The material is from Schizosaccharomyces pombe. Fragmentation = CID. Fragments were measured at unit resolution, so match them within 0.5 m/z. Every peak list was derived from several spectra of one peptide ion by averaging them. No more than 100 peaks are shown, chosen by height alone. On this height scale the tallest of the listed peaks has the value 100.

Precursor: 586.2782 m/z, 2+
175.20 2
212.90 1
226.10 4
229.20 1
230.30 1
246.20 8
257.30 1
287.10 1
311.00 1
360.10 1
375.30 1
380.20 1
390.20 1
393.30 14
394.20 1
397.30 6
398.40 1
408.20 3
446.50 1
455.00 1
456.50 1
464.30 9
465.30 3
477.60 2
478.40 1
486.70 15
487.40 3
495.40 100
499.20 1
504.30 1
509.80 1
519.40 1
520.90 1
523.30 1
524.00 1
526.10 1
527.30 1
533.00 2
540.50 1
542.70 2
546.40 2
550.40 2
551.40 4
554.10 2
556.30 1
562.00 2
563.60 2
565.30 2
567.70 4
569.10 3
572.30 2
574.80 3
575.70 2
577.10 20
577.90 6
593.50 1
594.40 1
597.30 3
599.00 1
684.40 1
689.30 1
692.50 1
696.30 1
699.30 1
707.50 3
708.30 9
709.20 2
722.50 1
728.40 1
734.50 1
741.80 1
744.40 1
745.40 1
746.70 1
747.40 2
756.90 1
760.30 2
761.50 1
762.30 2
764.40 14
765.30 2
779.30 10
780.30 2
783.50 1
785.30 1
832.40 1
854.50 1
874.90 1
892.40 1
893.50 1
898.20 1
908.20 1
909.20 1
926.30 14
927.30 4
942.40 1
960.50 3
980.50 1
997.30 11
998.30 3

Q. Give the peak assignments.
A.
y1 +R: 175.20
y2 +A: 246.20
y3 +F: 393.30
y4 +A: 464.30
y6 +NE: 707.50
y7 +G: 764.40
y9^2+ +PQ: 495.40
b4: 408.20
b7 +GNE: 708.30
b8 +A: 779.30
b9 +F: 926.30
b10 +A: 997.30
y7-NH3: 747.40
parent-H2O^2+: 577.10
y3 isotope: 394.20
b7 isotope: 709.20
y7 isotope: 765.30
b8 isotope: 780.30
b9 isotope: 927.30
b10 isotope: 998.30

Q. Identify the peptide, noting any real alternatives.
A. Q(-17.03)APQGNEAFAR (99%)

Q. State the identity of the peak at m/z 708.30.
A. m/z: 708.30 | Ion: b7 | Description: the first 7 residues (QAPQGNE), charge 1+

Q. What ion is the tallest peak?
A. mz=495.40; ion=y9^2+; description=the last 9 residues (PQGNEAFAR), charge 2+

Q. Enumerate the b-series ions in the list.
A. b4, b7, b8, b9 and b10.

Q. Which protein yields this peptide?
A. Ribosome-associated protein oga1 (oga1, O42914), residues 78 to 88.